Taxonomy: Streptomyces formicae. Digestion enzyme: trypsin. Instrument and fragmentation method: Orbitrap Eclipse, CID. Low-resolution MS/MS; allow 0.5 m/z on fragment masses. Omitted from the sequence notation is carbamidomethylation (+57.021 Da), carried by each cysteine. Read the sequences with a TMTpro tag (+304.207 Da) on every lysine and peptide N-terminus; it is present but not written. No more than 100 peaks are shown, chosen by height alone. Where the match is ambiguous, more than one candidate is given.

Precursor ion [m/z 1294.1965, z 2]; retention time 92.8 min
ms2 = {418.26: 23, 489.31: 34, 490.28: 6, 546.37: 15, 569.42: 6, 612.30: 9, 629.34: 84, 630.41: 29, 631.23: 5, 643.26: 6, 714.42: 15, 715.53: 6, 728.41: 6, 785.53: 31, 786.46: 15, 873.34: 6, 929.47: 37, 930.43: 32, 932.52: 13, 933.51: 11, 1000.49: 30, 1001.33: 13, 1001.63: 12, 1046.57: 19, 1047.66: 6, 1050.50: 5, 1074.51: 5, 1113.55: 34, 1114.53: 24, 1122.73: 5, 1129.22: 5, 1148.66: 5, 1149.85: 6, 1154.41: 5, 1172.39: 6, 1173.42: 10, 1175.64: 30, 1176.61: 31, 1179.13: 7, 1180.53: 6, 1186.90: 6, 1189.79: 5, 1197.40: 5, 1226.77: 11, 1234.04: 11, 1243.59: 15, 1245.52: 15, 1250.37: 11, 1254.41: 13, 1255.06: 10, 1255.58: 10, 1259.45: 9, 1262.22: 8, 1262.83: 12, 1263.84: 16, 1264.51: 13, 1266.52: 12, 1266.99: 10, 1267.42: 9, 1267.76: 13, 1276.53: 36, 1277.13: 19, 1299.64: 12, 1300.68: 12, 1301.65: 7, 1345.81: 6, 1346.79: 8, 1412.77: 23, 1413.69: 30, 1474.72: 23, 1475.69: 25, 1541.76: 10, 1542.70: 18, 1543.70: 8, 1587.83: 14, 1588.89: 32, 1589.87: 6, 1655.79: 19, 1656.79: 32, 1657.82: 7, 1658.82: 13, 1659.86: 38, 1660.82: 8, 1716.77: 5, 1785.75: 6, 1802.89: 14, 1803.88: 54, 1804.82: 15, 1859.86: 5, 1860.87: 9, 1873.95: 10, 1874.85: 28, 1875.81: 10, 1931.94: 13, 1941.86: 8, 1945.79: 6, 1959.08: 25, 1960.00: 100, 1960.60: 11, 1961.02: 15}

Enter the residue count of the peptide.
Residues: 25.

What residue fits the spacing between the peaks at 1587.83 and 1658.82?
Observed 70.99, residue mass 71.04, matched to alanine (A).

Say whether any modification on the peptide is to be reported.
No, none.

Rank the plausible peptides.
LAGPAAFNELGELAGSGVPGAAASR
Posterior probability: 0.99
Other contenders: none

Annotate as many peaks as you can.
418.26 -> b1, 489.31 -> b2, 490.28 -> b2 isotope, 546.37 -> b3, 612.30 -> y7-NH3, 629.34 -> y7, 630.41 -> y7 isotope, 643.26 -> b4, 714.42 -> b5, 715.53 -> b5 isotope, 728.41 -> y8, 785.53 -> b6, 786.46 -> b6 isotope, 929.47 -> y11, 932.52 -> b7, 1000.49 -> y12, 1001.33 -> y12 isotope, 1046.57 -> b8, 1047.66 -> b8 isotope, 1050.50 -> y23++, 1113.55 -> y13, 1114.53 -> y13 isotope, 1175.64 -> b9, 1299.64 -> y15, 1300.68 -> y15 isotope, 1345.81 -> b11, 1412.77 -> y16, 1474.72 -> b12, 1475.69 -> b12 isotope, 1541.76 -> y17, 1587.83 -> b13, 1655.79 -> y18, 1658.82 -> b14, 1802.89 -> y19, 1859.86 -> b17, 1873.95 -> y20, 1959.08 -> b18

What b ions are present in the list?
b1, b2, b3, b4, b5, b6, b7, b8, b9, b11, b12, b13, b14, b17 and b18.